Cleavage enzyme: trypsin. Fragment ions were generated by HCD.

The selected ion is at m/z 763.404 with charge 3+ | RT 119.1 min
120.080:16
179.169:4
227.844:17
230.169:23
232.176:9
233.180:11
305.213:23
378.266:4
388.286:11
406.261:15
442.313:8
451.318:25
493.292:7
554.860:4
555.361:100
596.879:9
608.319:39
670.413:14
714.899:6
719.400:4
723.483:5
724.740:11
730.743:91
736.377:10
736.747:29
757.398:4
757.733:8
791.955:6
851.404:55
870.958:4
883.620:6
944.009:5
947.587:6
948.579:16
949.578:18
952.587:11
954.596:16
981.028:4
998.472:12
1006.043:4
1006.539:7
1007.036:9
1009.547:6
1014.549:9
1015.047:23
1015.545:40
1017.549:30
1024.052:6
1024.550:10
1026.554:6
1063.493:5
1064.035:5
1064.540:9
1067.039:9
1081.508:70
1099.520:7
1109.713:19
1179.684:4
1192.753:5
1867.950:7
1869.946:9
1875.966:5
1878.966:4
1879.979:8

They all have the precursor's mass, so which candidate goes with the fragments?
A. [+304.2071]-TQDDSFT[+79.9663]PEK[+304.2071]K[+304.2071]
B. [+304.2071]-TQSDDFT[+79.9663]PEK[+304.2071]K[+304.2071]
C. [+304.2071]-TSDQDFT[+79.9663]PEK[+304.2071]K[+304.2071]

C
Matched b and y ions: 9 for A, 10 for B and 12 for C.

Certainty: high
Labelled peaks: y1 = 451.32, y2 = 883.62, y2++ = 442.31, y4 = 1109.71, y4++ = 555.36, y6++ = 719.40, b1 = 406.26, b2 = 493.29, b3 = 608.32, b4 = 736.38, b5 = 851.40, b6 = 998.47, y5-H3PO4 = 1192.75, y5-H3PO4++ = 596.88, y6-H3PO4++ = 670.41, y8-H3PO4++ = 791.96, b7-H3PO4 = 1081.51, a1 = 378.27, precursor-H3PO4+++ = 730.74, precursor-H2O+++ = 757.40, precursor-NH3+++ = 757.73, imm F = 120.08, intact tag = 305.21